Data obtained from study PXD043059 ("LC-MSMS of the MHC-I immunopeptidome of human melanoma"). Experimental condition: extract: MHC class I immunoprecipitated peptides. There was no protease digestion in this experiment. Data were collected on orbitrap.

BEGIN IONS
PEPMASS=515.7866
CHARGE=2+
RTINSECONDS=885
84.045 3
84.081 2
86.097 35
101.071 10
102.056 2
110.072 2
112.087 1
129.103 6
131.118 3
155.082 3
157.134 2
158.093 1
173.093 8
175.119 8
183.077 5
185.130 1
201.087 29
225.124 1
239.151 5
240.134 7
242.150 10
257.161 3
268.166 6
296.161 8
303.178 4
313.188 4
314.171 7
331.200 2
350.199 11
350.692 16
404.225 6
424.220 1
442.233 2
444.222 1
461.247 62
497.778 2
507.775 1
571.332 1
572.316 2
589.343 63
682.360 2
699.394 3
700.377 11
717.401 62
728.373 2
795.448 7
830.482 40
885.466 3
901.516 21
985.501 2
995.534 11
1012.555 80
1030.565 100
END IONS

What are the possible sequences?
EAIQKGTGAR
Posterior probability: 0.99

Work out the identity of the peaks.
* 84.05 = immonium E-H2O
* 84.08 = immonium K-NH3
* 86.10 = immonium L/I
* 101.07 = immonium Q
* 102.06 = a(1)
* 112.09 = immonium R-NH3
* 157.13 = int AI-CO
* 158.09 = y(1)-NH3
* 173.09 = a(2)
* 175.12 = y(1)
* 183.08 = b(2)-H2O
* 185.13 = int AI
* 201.09 = b(2)
* 242.15 = int IQ
* 257.16 = int QK
* 296.16 = b(3)-H2O
* 303.18 = y(3)
* 313.19 = int AIQ
* 314.17 = b(3)
* 350.20 = y(7)-H2O^2
* 350.69 = y(7)-NH3^2
* 404.23 = y(4)
* 424.22 = b(4)-H2O
* 442.23 = b(4)
* 444.22 = y(5)-NH3
* 461.25 = y(5)
* 571.33 = y(6)-H2O
* 572.32 = y(6)-NH3
* 589.34 = y(6)
* 699.39 = y(7)-H2O
* 700.38 = y(7)-NH3
* 717.40 = y(7)
* 830.48 = y(8)
* 901.52 = y(9)
* 1030.57 = precursor

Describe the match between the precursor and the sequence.
Calculated m/z 515.7856 implies an error of +1.9 ppm.

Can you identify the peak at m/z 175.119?
Identity of m/z 175.119: y(1) - the last residue (R), charge 1+.